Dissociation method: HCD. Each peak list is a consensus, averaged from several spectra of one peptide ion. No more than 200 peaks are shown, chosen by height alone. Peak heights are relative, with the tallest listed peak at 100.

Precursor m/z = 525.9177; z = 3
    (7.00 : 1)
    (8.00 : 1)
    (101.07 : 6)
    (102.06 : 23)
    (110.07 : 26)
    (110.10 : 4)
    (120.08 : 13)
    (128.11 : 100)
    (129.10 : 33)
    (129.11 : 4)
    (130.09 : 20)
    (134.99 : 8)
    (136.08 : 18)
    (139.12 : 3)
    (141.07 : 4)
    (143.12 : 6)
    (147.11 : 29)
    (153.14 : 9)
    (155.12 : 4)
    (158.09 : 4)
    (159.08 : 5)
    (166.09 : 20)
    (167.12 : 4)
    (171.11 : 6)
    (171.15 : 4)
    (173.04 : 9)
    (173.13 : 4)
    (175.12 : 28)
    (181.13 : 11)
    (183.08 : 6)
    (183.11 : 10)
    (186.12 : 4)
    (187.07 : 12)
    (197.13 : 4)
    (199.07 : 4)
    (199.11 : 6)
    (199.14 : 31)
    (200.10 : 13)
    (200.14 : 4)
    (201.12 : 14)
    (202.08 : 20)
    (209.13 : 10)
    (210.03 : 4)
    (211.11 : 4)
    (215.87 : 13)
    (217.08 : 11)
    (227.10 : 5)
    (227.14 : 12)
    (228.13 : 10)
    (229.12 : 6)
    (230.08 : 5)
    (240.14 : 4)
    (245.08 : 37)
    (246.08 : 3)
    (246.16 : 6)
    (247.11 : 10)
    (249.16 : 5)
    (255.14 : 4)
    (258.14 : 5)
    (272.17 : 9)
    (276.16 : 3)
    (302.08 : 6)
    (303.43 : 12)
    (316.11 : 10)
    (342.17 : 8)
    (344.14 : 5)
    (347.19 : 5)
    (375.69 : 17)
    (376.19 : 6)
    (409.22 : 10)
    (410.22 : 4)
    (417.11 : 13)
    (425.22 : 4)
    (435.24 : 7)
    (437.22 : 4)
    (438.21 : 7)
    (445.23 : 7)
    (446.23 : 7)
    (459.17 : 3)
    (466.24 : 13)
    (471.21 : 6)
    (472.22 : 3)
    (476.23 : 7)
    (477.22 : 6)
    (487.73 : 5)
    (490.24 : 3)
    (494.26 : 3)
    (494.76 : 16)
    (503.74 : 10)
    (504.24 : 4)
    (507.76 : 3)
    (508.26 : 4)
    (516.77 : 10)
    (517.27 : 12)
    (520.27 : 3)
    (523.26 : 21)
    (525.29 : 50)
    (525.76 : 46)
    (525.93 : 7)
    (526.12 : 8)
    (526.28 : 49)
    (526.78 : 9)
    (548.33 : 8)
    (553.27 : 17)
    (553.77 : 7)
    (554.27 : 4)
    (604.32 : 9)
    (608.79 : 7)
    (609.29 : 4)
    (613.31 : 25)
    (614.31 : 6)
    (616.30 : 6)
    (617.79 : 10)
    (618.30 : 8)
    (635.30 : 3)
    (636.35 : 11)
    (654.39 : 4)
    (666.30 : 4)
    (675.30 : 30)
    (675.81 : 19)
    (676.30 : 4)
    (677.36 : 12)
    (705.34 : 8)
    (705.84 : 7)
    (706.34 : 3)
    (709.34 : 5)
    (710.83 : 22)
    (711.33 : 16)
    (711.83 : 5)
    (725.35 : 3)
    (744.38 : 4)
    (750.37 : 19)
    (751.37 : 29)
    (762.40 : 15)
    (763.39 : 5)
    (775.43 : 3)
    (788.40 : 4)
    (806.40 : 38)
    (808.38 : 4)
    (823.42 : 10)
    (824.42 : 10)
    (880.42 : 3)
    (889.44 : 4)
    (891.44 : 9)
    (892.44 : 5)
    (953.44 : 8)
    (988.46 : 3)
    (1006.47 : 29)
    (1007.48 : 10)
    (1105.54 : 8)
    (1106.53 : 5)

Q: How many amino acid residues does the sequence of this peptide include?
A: 14 residues long.

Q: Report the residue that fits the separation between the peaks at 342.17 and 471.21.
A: The difference is 129.04, which corresponds to glutamate (E), residue mass 129.04.

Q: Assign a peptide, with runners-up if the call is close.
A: (ac)-LADEVDESAKEAEK
Chance of being right: 99%
Competing matches: nothing close

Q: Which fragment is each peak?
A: 147.11 is y1; 276.16 is y2; 347.19 is y3; 476.23 is y4; 604.32 is y5; 762.40 is y7; 891.44 is y8; 446.23 is y8++; 1006.47 is y9; 503.74 is y9++; 1105.54 is y10; 553.27 is y10++; 617.79 is y11++; 710.83 is y13++; 227.14 is b2; 342.17 is b3; 471.21 is b4; 129.10 is y1-H2O; 130.09 is y1-NH3; 258.14 is y2-H2O; 437.22 is y8-H2O++; 988.46 is y9-H2O; 608.79 is y11-H2O++; 666.30 is y12-H2O++; 209.13 is b2-H2O; 128.11 is a1; 199.14 is a2; 316.11 is internal ADE; 344.14 is internal DEV; 459.17 is internal DEVD; 102.06 is E immonium; 129.11 is a1 isotope; 200.14 is a2 isotope; 472.22 is b4 isotope; 504.24 is y9++ isotope; 553.77 is y10++ isotope; 554.27 is y10++ 2nd isotope; 609.29 is y11-H2O++ isotope; 618.30 is y11++ isotope; 711.33 is y13++ isotope; 711.83 is y13++ 2nd isotope; 763.39 is y7 isotope; 892.44 is y8 isotope; 1007.48 is y9 isotope; 1106.53 is y10 isotope

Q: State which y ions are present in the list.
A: y1, y2, y3, y4, y5, y7, y8, y9, y10, y11 and y13.

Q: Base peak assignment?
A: The signal at m/z 128.11 is annotated a1: the first residue (L), charge 1+, minus CO.

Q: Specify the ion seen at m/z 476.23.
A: The signal at m/z 476.23 corresponds to y4, namely the last 4 residues (EAEK), charge 1+.

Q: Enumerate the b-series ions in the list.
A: b2, b3 and b4.